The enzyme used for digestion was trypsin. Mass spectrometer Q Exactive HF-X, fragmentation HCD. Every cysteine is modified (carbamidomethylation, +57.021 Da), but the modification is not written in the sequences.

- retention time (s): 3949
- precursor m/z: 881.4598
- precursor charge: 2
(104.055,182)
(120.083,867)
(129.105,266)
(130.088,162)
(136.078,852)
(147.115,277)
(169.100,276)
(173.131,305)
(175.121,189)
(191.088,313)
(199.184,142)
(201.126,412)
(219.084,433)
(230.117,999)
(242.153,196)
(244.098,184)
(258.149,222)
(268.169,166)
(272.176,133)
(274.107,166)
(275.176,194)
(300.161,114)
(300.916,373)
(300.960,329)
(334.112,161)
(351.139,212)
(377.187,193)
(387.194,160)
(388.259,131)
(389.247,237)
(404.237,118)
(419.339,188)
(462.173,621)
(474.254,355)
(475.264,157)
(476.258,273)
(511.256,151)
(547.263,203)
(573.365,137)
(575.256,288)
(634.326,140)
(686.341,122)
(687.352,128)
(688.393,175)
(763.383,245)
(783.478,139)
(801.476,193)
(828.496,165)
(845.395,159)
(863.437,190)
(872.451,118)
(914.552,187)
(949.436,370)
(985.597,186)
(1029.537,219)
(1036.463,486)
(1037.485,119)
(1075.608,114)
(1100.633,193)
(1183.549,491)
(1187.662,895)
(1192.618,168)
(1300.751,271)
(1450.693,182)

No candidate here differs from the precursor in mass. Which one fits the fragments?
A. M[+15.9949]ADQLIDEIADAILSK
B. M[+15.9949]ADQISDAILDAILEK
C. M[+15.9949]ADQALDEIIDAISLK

B
b and y ions matched to peaks: 7 for A, 13 for B and 5 for C.

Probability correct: 90%
Annotation:
- y1, 147.115
- y3, 389.247
- y5, 573.365
- y6, 688.393
- y7, 801.476
- y8, 914.552
- y9, 985.597
- y10, 1100.633
- y11, 1187.662
- y12, 1300.751
- b2, 219.084
- b3, 334.112
- b4, 462.173
- b5, 575.256
- y1-H2O, 129.105
- y1-NH3, 130.088
- y2-H2O, 258.149
- y7-H2O, 783.478
- b5-CH4SO, 511.256
- a2, 191.088
- a5, 547.263
- p-H2O++, 872.451
- int. SDA, 274.107
- int. DAI, 300.161
- int. ISDA, 387.194
- immonium M, 104.055
Likely also present: TVIGLAEVMDYPAVFSGEEDMIQK (3+), giving b2 201.126, y2 275.176, y3 388.259, y5 634.326, y8 949.436, b10 1029.537, y10 1183.549